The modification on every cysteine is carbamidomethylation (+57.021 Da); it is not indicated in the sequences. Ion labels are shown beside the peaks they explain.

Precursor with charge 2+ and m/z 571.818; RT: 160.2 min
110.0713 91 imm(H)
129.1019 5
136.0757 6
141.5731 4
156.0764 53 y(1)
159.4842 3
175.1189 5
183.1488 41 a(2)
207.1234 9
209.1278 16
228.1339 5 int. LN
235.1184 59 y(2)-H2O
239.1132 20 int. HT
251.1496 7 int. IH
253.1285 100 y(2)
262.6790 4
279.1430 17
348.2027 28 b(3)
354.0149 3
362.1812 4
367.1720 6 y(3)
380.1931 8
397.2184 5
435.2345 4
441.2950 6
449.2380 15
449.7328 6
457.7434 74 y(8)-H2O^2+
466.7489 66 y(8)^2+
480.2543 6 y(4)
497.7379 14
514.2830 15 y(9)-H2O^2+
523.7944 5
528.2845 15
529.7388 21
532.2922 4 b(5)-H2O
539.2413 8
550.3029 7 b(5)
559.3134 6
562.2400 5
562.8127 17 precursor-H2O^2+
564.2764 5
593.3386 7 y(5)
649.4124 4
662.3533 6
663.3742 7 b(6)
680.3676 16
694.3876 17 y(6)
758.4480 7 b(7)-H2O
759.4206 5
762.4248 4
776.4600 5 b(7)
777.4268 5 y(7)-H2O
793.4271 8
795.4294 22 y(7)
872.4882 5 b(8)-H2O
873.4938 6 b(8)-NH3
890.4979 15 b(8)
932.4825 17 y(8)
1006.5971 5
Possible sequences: {"PIHTTILNPH": "99%"}
Molecular formula: C52H83N15O14
Monoisotopic mass: 1141.6244 Da
Intensity explained: 74%
Bonds covered: 8 of 9
Order not fixed by the main ion series: P1-I2

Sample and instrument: The sample was sourced from Homo sapiens. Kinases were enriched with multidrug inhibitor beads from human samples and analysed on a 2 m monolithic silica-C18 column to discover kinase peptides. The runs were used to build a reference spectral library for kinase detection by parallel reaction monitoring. Recorded for this sample: extract: multidrug inhibitor bead kinase enrichment; method: 2 m monolithic silica-C18 column, Q Exactive. Fragmentation = HCD.